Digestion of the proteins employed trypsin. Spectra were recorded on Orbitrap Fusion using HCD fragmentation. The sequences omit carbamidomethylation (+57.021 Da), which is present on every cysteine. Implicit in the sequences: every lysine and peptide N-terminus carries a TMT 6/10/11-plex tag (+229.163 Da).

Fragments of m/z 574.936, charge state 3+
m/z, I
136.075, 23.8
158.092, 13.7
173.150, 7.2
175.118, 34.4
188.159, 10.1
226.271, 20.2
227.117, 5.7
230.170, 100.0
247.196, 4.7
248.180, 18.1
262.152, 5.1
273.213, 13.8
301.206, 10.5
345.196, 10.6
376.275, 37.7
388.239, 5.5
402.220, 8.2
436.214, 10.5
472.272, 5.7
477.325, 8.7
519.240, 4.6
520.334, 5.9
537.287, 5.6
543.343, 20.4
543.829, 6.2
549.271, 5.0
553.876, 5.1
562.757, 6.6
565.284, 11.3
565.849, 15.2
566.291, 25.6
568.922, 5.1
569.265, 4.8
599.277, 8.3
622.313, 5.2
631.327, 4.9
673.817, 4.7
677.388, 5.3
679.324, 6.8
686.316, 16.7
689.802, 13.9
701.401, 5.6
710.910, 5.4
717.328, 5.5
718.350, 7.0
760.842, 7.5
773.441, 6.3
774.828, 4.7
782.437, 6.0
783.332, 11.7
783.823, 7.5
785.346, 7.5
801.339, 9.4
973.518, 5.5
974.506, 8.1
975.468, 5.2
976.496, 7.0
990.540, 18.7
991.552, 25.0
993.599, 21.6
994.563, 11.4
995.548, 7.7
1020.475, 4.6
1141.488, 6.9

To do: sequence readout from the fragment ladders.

Precursor at m/z 574.936 and 3+, hence neutral mass 1721.786 Da.

y series, read from the C-terminus, beginning at water plus a proton (19.018):
y1 175.118: +156.100 = R
y2 262.152: +87.034 = S
y4 436.214: +174.062 = possibly S + S
y5 599.277: +163.063 = Y
y6 686.316: +87.039 = S
y7 801.339: +115.023 = D
Remaining mass between the last y ion and MH+: 921.45 = residues not identified by this step

b series | from N-terminus | start H+ (1.007):
b1 345.196: +344.189 = D with the terminal +229.16
b2 402.220: +57.024 = G
b3 565.284: +163.064 = Y
b4 622.313: +57.029 = G
b5 679.324: +57.011 = G

b 679.324 plus y 801.339 differs from the neutral mass plus two protons by 243.14 = a gap that fits R + S (order open)

Combined: DGYGG(243.14 Da)DSY(174.062 Da)SR. These steps give only the mass of each gap.

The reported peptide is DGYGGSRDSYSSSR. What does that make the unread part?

The gap of 243.14 is SR, calculated 243.133.
The gap of 174.062 is SS, calculated 174.064.
Whole peptide: calculated 1721.781 Da, measured 1721.786.

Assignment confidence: firm
Labelled peaks: 136.075: imm Y, 158.092: y1-NH3, 175.118: y1, 230.170: tag ion, 262.152: y2, 345.196: b1, 402.220: b2, 436.214: y4, 519.240: b8++, 537.287: a3, 562.757: b9++, 565.284: b3, 568.922: precursor-H2O+++, 569.265: precursor-NH3+++, 599.277: y5, 622.313: b4, 679.324: b5, 686.316: y6, 689.802: y13++, 774.828: b13++, 783.332: y7-H2O, 801.339: y7, 1020.475: b8-NH3, 1141.488: y11-NH3